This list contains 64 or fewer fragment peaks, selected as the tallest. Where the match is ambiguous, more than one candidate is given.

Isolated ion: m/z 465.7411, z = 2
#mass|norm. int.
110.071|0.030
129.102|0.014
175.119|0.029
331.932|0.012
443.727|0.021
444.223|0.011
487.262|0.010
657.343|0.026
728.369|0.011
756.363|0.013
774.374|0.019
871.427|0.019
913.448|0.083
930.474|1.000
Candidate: RGETPGSAR (prob. 90%)
Modifications: none; Theoretical neutral mass: 929.4679 Da; Precursor mass error: -0.3 ppm; Intensity explained: 84%; Cleavages seen: 3 of 8; Residues whose order the peaks leave open: G2-T4, P5-A8
Labelled peaks: 175.119 y1, 444.223 b4, 487.262 y5, 728.369 a8, 756.363 b8, 774.374 y8, 930.474 precursor

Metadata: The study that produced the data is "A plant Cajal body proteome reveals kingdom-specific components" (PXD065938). Sample origin: Nicotiana benthamiana. The study isolates plant Cajal bodies from Nicotiana benthamiana leaves by fluorescence-activated nuclei and particle sorting of coilin-GFP-labelled particles and profiles them by label-free proteomics against nuclear input and negative-control samples. TurboID proximity labelling with Cajal body proteins as baits, against free TurboID, complements the isolated proteome. The deposited runs are search-engine peak list partitions, each pooling spectra from all samples of one experiment. Conditions of this sample: material: leaf nuclear fractions and isolated Cajal bodies; extract: fluorescence-activated sorted nuclei and particles, crosslink reversed; method: label-free, Orbitrap Exploris 480, top20 HCD; pooled peak list. Enzyme: trypsin. Fragment m/z values are singly charged equivalents where a charge could be assigned, and as recorded otherwise.